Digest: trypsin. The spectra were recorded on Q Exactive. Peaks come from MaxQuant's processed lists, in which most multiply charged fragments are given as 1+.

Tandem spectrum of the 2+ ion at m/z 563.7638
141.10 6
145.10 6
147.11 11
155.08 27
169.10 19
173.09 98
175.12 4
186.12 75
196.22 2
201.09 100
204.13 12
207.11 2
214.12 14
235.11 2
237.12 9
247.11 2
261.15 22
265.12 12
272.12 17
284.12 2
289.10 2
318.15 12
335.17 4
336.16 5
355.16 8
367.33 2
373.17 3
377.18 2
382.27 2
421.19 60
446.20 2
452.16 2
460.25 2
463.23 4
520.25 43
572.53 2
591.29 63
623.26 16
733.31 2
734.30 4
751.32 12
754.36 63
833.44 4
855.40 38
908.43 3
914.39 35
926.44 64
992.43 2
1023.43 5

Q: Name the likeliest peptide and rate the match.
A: AEATYAVC[Carbamidomethyl]GGK
Confidence in the match: very high

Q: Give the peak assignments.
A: 201.09 is b2+, 173.09 is a2+, 186.12 is y2-H2O+, 926.44 is y9+, 754.36 is y7+, 591.29 is y6+, 421.19 is y4+, 520.25 is y5+, 855.40 is y8+, 261.15 is y3+, 272.12 is b3+, 265.12 is TY internal, 204.13 is y2+, 318.15 is ATY-H2O internal, 147.11 is y1+, 237.12 is TY-CO internal, 355.16 is b4-H2O+, 336.16 is ATY internal, 373.17 is b4+, 908.43 is y9-H2O+, 235.11 is YA internal, 207.11 is YA-CO internal, 247.11 is TY-H2O internal

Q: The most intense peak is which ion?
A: m/z 201.09 corresponds to b2+, i.e. the first 2 residues (AE), charge 1+.